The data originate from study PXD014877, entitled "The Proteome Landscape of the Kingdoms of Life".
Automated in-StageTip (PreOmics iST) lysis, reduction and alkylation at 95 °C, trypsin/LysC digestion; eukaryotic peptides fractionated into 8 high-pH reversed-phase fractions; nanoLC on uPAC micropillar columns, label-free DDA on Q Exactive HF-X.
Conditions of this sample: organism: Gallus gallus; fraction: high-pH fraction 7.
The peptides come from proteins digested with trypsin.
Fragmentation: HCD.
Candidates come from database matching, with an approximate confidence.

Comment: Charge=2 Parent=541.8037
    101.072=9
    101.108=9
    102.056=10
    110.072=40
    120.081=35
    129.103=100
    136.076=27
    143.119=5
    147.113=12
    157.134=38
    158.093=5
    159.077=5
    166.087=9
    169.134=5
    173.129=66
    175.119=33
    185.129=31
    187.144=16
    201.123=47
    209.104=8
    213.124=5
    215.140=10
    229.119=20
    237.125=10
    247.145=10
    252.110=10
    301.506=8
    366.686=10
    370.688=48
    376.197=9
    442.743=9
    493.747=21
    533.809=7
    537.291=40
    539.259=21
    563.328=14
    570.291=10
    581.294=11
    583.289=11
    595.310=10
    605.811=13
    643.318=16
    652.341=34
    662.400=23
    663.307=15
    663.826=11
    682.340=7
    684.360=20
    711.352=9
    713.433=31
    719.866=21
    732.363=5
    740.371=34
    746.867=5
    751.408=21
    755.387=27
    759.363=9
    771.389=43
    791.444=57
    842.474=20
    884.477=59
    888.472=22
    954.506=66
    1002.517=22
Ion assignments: 175.119: y1 | 563.328: y4 | 662.400: y5 | 791.444: y6 | 954.506: y7 | 158.093: y1-NH3 | 101.108: a1 | 101.072: immonium Q | 102.056: immonium E | 120.081: immonium F | 136.076: immonium Y
Best match: KYEVFLQR
Confidence in the match: firm, 99%
Mods: none | Calculated mass: 1081.5920 Da | Mass error: +0.8 ppm | Bond coverage: 5 of 7 | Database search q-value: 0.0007 | From protein: Unconventional myosin-Ic (MYO1C, Q5ZLA6) | Position in protein: 632-639